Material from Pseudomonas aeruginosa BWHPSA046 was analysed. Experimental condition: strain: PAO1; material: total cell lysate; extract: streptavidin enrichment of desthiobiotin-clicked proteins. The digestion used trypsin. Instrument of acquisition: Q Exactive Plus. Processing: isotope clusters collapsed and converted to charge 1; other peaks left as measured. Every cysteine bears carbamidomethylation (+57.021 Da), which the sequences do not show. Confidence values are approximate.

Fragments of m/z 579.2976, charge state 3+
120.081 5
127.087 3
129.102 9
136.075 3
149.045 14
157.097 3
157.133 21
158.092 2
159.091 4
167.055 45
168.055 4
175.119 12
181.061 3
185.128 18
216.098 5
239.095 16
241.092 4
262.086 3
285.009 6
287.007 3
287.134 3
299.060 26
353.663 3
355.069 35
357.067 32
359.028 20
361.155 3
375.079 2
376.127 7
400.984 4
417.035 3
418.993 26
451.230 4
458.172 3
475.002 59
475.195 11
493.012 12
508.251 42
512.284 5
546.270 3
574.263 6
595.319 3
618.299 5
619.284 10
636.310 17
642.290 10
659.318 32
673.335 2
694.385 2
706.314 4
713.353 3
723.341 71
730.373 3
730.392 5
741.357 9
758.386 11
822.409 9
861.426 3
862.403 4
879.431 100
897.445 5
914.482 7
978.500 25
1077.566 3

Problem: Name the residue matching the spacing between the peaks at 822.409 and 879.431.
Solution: The peaks are 57.022 apart, matching glycine (G) with residue mass 57.021.

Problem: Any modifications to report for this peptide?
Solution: Yes. Present: oxidation on M6.

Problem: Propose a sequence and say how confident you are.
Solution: ALVNNM(ox)VVGVSQGFER
Certainty: 0.99
Lower-ranked matches: none in contention

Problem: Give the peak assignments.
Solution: 879.431 [y8], 723.341 [y6], 508.251 [y4], 659.318 [b6], 978.500 [y9], 157.133 [a2], 185.128 [b2], 636.310 [y5], 175.119 [y1], 475.195 [VNNM(ox) internal], 758.386 [b7], 619.284 [y5-17], 642.290 [b6-17], 741.357 [b7-17], 822.409 [y7], 129.102 [VG-28 internal], 376.127 [NNM(ox) internal], 914.482 [b9], 618.299 [y5-18], 512.284 [b5], 216.098 [SQ internal], 897.445 [b9-17], 730.392 [a7], 120.081 [imm F], 862.403 [y8-17], 451.230 [y3], 706.314 [y6-17], 157.097 [VG internal], 1077.566 [y10], 861.426 [y8-18], 262.086 [NM(ox) internal], 287.134 [y2-17], 361.155 [NM(ox)V internal], 595.319 [b6-64], 353.663 [y6-17(2+)], 694.385 [b7-64], 158.092 [y1-17]